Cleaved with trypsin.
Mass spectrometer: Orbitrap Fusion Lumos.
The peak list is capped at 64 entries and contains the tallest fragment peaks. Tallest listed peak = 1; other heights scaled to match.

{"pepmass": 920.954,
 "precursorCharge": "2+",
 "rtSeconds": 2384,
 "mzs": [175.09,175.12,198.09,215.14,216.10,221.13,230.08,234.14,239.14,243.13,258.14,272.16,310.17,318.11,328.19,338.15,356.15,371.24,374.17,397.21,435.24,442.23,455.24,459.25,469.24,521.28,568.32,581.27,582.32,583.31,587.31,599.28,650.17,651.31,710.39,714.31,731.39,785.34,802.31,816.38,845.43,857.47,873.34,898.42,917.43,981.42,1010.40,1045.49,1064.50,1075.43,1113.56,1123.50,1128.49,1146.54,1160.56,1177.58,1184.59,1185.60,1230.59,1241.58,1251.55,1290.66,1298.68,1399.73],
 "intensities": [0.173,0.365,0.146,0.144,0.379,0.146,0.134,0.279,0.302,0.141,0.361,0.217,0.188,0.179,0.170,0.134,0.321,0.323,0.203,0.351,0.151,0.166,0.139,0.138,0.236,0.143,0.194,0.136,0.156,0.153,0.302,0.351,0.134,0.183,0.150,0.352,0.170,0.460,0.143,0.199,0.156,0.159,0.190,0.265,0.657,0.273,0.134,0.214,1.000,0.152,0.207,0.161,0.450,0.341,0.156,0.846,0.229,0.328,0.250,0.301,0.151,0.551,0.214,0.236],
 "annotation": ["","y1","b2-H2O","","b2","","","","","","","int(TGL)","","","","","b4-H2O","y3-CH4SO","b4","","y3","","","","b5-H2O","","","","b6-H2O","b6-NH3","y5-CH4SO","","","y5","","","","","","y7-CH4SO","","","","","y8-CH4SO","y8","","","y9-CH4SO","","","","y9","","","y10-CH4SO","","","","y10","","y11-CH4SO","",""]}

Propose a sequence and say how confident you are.
NTTGLLLFTNDTDM[+15.9949]IR (very high, 99%)

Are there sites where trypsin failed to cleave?
No, none.

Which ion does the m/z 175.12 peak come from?
That peak, m/z 175.12, is y1: the last residue (R), charge 1+.